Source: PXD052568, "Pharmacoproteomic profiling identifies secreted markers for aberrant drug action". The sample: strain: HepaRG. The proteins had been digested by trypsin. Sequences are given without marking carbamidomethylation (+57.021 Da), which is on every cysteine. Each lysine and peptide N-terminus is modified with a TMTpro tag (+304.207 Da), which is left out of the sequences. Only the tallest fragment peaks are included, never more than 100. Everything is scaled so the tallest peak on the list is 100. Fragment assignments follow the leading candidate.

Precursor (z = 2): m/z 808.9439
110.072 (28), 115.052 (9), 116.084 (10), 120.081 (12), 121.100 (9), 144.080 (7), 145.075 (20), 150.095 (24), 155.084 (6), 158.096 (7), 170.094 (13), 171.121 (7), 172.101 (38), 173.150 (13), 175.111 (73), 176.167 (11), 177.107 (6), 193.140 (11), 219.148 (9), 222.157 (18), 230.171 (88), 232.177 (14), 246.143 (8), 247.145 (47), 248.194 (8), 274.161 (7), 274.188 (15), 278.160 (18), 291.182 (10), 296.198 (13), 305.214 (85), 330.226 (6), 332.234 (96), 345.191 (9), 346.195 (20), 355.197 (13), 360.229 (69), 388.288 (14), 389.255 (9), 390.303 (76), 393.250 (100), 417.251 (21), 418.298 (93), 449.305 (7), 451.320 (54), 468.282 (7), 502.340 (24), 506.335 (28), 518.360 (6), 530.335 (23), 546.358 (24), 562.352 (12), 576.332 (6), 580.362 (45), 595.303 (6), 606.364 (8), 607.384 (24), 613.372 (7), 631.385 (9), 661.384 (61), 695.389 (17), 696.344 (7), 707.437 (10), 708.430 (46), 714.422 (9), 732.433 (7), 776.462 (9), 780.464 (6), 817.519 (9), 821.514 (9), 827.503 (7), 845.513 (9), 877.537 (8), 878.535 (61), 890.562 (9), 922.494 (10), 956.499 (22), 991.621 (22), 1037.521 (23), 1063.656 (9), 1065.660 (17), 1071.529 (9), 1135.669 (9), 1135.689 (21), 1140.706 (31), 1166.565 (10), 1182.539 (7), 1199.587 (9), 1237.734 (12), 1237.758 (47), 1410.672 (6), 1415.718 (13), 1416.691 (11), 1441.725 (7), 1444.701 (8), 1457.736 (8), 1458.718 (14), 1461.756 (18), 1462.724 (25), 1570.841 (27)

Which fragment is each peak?
451.320,y1 +K
580.362,y2 +E
695.389,y3 +D
956.499,y5 +FN
1071.529,y6 +D
1199.587,y7 +Q
418.298,b1 +I
546.358,b2 +Q
661.384,b3 +D
922.494,b5 +FN
1037.521,b6 +D
1166.565,b7 +E
562.352,y2-H2O
390.303,a1
518.360,a2
120.081,imm(F)
305.214,intact tag

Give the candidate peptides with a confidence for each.
IQDFNDEK
Probability correct: 0.99
Alternatives: nothing close

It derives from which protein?
Intermembrane lipid transfer protein VPS13D (VPS13D, Q5THJ4), residues 94 to 101.

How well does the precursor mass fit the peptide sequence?
The deviation from the calculated m/z of 808.9424 is +1.8 ppm.